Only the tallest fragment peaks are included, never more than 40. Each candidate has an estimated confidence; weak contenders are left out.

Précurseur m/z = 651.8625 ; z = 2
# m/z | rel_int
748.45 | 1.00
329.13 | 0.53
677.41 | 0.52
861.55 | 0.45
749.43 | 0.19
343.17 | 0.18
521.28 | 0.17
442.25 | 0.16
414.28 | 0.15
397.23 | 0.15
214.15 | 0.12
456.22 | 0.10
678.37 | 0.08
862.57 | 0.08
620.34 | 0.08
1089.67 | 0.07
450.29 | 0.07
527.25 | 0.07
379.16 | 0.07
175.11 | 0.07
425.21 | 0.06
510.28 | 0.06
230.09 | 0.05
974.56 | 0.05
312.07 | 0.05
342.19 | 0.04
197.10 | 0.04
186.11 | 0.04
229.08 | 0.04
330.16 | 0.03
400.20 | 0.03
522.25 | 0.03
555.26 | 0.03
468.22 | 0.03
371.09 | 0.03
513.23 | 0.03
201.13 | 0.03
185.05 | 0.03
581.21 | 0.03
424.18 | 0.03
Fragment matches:
m/z 748.45: y8
m/z 329.13: b3
m/z 677.41: y7
m/z 861.55: y9
m/z 749.43: y8 isotope
m/z 521.28: y5
m/z 442.25: b4
m/z 414.28: a4
m/z 214.15: b2
m/z 678.37: y7 isotope
m/z 862.57: y9 isotope
m/z 620.34: y6
m/z 1089.67: y11
m/z 450.29: y4
m/z 527.25: a5
m/z 379.16: y3
m/z 175.11: y1
m/z 425.21: b4-NH3
m/z 974.56: y10
m/z 312.07: b3-NH3
m/z 197.10: b2-NH3
m/z 186.11: a2
m/z 522.25: y5 isotope
m/z 555.26: b5
m/z 424.18: b4-H2O
Best match: VNDLIAGVAAGFR
Confidence in the match: 0.99
Modifications: none; Elemental formula: C58H95N17O17; Precursor error: +1.0 ppm; Bonds covered: 10 of 12; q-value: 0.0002; From protein: Magnesium transporter MgtE (mgtE, A0ABU5LPS0); Precursor neutral mass: 1301.710 Da; Stretches of unproven order: V1-N2, G11-F12

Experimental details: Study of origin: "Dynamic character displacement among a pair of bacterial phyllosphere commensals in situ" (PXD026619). Species listed for the study: Rhizobium sp. Leaf68 and Sphingomonas sp. Leaf257. Digestion: trypsin. Instrument used: Orbitrap Fusion. Fragmentation used: HCD. Low-resolution MS/MS; allow 0.5 m/z on fragment masses.